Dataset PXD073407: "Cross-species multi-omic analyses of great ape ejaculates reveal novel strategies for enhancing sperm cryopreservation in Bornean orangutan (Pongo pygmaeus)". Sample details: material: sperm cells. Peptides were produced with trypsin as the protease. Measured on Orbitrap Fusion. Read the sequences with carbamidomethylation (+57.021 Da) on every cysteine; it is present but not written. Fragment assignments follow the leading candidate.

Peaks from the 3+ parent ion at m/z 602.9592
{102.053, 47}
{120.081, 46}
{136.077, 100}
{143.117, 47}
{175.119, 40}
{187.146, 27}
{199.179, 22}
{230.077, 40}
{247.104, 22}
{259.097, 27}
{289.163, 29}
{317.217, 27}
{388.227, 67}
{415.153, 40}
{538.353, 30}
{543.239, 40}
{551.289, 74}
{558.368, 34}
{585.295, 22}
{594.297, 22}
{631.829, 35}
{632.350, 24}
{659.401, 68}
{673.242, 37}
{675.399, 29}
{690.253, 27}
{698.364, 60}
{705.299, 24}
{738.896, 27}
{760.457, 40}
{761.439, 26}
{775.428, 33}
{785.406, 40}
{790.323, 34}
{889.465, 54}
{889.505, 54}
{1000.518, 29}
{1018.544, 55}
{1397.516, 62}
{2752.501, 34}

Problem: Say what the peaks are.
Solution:
* 659.401 = y6
* 1018.544 = y9
* 889.505 = y8
* 760.457 = y7
* 543.239 = b5
* 230.077 = b2
* 673.242 = b6-17
* 558.368 = y5
* 1000.518 = y9-18
* 317.217 = y3

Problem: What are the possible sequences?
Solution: NDALEM(ox)VEETTLQGLK
Confidence: 99%

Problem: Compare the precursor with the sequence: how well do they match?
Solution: From the calculated m/z, 602.9645, an error of -8.8 ppm follows.

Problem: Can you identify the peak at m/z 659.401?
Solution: m/z 659.401 is labelled y6, which refers to the last 6 residues (TLQGLK), charge 1+.

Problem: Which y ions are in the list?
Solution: y3, y5, y6, y7, y8 and y9.